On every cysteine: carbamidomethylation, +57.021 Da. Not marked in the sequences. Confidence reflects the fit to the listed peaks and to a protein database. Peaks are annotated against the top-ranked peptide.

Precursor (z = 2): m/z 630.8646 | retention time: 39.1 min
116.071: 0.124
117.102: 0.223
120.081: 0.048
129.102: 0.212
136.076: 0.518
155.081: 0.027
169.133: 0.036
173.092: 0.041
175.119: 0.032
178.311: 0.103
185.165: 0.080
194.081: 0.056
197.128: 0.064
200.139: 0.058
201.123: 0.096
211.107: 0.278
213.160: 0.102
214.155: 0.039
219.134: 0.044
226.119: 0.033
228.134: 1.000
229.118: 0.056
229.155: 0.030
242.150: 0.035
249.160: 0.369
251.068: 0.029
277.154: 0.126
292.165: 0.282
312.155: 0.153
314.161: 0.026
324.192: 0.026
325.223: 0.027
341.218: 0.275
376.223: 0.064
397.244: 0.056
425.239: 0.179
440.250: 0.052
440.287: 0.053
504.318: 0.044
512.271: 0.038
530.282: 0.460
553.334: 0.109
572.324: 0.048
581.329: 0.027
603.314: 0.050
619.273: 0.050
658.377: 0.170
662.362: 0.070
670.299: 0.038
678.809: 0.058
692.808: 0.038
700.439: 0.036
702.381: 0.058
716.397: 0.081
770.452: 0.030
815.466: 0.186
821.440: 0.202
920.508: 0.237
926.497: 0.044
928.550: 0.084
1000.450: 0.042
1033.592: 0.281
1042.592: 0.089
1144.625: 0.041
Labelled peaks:
y2: 219.13
y5: 530.28
y6: 658.38
y7: 821.44
y8: 920.51
y9: 1033.59
y10++: 581.33
b2: 228.13
b3: 341.22
b4: 440.29
b9: 1042.59
y2-H2O: 201.12
y5-H2O: 512.27
y10-NH3: 1144.63
y10-H2O++: 572.32
b2-NH3: 211.11
b3-NH3: 324.19
a2: 200.14
PV-CO internal: 169.13
IV-CO internal: 185.17
PV internal: 197.13
IV internal: 213.16
QI-CO internal: 214.16
DL internal: 229.12
QI internal: 242.15
YK internal: 292.17
PVD internal: 312.16
KPV internal: 325.22
IVY internal: 376.22
PVDL internal: 425.24
KPVD internal: 440.25
IVYK internal: 504.32
immonium Y: 136.08
Peptide matches:
- VQIVYKPVDLS [0.99]
Modifications: none; Molecular formula: C59H97N13O17; Theoretical neutral mass: 1259.7125 Da; Mass error: +1.7 ppm; Taxon: Homo sapiens; Precursor neutral mass: 1259.715 Da; Specificity: one end was not made by the enzyme; Order taken from the database: P7-D9, L10-S11

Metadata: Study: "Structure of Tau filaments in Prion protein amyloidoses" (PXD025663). The sample analysed here came from Homo sapiens. Sarkosyl-insoluble Tau from frontal cortex grey matter; urea denaturation, TCEP/chloroacetamide, trypsin/Lys-C digestion, Sep-Pak cleanup; 90 min nanoLC on 25 cm EasySpray C18, Orbitrap Fusion Lumos DDA with CID or EThcD/HCD decision tree. Enzymatic digestion was performed using trypsin. Instrument and fragmentation method: Orbitrap Fusion Lumos, HCD.